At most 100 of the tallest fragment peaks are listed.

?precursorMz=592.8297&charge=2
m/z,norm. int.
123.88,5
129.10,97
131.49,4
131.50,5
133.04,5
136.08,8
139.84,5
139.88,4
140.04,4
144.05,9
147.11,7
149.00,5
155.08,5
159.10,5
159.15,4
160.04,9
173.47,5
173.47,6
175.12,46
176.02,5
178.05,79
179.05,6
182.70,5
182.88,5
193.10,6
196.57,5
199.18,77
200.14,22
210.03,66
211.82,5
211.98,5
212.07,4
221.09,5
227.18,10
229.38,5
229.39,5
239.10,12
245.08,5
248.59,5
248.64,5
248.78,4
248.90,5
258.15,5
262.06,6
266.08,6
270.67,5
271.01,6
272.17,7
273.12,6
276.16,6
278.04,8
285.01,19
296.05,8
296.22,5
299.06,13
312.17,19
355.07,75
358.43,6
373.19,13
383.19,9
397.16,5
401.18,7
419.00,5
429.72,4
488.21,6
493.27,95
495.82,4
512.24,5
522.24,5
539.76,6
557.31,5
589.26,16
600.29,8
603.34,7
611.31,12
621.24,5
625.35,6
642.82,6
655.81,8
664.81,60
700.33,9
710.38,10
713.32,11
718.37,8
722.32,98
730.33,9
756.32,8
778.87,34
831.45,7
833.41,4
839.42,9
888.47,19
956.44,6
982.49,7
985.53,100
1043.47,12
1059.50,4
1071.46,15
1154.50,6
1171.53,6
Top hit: AKPGLDEVVEK (confidence 99%)
Chemical formula: C52H89N13O18
Calculated monoisotopic mass: 1183.6449 Da
Matched intensity: 26%
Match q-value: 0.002
Precursor neutral mass: 1183.645 Da
Cleavage: one end was not made by the enzyme
Matched peaks: y1-H2O+ = 129.10 | y1+ = 147.11 | b2+ = 200.14 | y2-H2O+ = 258.15 | y2+ = 276.16 | y9++ = 493.27 | y10++ = 557.31 | y5+ = 603.34 | y6+ = 718.37 | y7+ = 831.45 | y8+ = 888.47 | y9+ = 985.53

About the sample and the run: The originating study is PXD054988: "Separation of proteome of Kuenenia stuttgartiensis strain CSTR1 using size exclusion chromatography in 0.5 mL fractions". Species: Candidatus Kuenenia stuttgartensis. Proteolysis: trypsin. MS2 spectra: HCD, acquired on Orbitrap Fusion.